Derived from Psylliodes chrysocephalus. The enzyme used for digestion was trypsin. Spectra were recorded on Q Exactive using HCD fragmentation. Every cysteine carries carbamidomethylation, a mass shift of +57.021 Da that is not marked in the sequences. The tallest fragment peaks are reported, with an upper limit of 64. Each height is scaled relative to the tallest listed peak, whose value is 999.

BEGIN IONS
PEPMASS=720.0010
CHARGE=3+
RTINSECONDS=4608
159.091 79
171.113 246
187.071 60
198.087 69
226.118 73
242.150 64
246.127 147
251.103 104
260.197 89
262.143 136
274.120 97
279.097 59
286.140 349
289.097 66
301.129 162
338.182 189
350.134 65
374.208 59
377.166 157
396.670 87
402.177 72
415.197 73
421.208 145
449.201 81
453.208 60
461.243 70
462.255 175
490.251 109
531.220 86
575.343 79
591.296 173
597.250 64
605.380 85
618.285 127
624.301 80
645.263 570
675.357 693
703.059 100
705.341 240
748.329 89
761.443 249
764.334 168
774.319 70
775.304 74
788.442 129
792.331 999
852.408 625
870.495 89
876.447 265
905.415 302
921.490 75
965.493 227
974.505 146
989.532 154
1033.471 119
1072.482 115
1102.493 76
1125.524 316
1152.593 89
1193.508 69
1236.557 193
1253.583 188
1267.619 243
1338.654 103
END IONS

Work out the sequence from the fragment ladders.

The precursor is at m/z 720.0010, its charge is 3+, and its neutral mass is 2156.981 Da.

Take water plus a proton (19.018) as the start and read the y series from the C-terminus:
y2 262.143: +243.125 = maybe D + K, or R + S; order not shown
y3 377.166: +115.023 = D
y4 490.251: +113.085 = L/I
y5 591.296: +101.045 = T
y6 705.341: +114.045 = N
y7 852.408: +147.067 = F
y8 965.493: +113.085 = L/I
y9 1125.524: +160.031 = C(+57.02)
y10 1253.583: +128.059 = Q
Last y ion to whole peptide (MH+): 904.41 = residues not identified by this step

With a proton (1.007) as the starting point, the b ladder from the N-terminus reads:
b2 301.129: +300.122 = maybe H + Y, or N + W; order not shown
b3 402.177: +101.048 = T
b4 531.220: +129.043 = E
b5 645.263: +114.043 = N
b6 792.331: +147.068 = F
b7 905.415: +113.084 = L/I
b8 1033.471: +128.056 = Q
b9 1193.508: +160.037 = C(+57.02)

Putting the steps together: <300.122>TENFLQCLFNTLD<243.125>. This is not a full sequence. Any L could be I.

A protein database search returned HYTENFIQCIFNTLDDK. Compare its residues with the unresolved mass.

HY accounts for the 300.122 gap (calc. 300.122).
DK accounts for the 243.125 gap (calc. 243.122).
Peptide mass: 2156.984 Da (calculated).

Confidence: 99%
Peak labels: 792.33 (b6) | 852.41 (y7) | 645.26 (b5) | 1125.52 (y9) | 905.42 (b7) | 705.34 (y6) | 965.49 (y8) | 1236.56 (y10-17) | 1253.58 (y10) | 591.30 (y5) | 764.33 (a6) | 301.13 (b2) | 377.17 (y3) | 246.13 (int. CI-28) | 262.14 (y2) | 618.29 (y10-18^2) | 1033.47 (b8) | 490.25 (y4) | 274.12 (int. CI) | 396.67 (b6^2) | 531.22 (b4) | 775.30 (b6-17) | 402.18 (b3) | 774.32 (b6-18) | 1193.51 (b9) | 289.10 (int. QC) | 242.15 (int. IQ) | 597.25 (b9^2) | 453.21 (b7^2)